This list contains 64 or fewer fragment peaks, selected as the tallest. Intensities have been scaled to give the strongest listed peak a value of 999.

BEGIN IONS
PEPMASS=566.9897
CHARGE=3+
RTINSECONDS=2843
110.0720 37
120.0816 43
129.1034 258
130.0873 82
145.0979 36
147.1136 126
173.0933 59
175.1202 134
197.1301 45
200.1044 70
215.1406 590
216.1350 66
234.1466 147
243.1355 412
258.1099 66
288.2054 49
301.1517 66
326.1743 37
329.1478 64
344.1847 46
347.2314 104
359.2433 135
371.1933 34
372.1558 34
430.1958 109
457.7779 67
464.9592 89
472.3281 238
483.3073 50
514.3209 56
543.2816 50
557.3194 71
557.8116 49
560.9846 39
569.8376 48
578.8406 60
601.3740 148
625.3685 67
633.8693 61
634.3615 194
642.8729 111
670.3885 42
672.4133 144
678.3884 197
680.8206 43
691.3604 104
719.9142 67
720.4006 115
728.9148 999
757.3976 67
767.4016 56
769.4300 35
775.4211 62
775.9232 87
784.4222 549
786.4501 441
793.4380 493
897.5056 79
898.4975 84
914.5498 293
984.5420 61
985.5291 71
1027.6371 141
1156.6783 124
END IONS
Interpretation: IETAQELKNAEIALR
Confidence: 0.99
Modified residues: none | Formula: C73H127N21O25 | Theoretical neutral mass: 1697.9312 Da | Precursor mass error: +9.4 ppm | Share of listed intensity explained: 71% | Bond coverage: 14 of 14 | Species: Homo sapiens | Observed mass: 1697.947 Da | Residues the ladder does not order: none
What each peak is: {"175.1202": "y1", "288.2054": "y2", "359.2433": "y3", "472.3281": "y4", "601.3740": "y5", "672.4133": "y6", "786.4501": "y7", "914.5498": "y8", "457.7779": "y8++", "1027.6371": "y9", "514.3209": "y9++", "1156.6783": "y10", "578.8406": "y10++", "642.8729": "y11++", "678.3884": "y12++", "728.9148": "y13++", "793.4380": "y14++", "243.1355": "b2", "344.1847": "b3", "543.2816": "b5", "769.4300": "y7-NH3", "569.8376": "y10-H2O++", "633.8693": "y11-H2O++", "634.3615": "y11-NH3++", "719.9142": "y13-H2O++", "720.4006": "y13-NH3++", "326.1743": "b3-H2O", "767.4016": "b7-H2O", "215.1406": "a2", "560.9846": "prec-H2O+++", "145.0979": "internal-TA-CO", "173.0933": "internal-TA", "200.1044": "internal-AQ", "258.1099": "internal-QE", "301.1517": "internal-TAQ", "329.1478": "internal-AQE", "371.1933": "internal-QEL", "430.1958": "internal-ETAQ"}

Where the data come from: The sample derives from Homo sapiens. The sample was digested using trypsin. The technique used to fragment the peptides was HCD.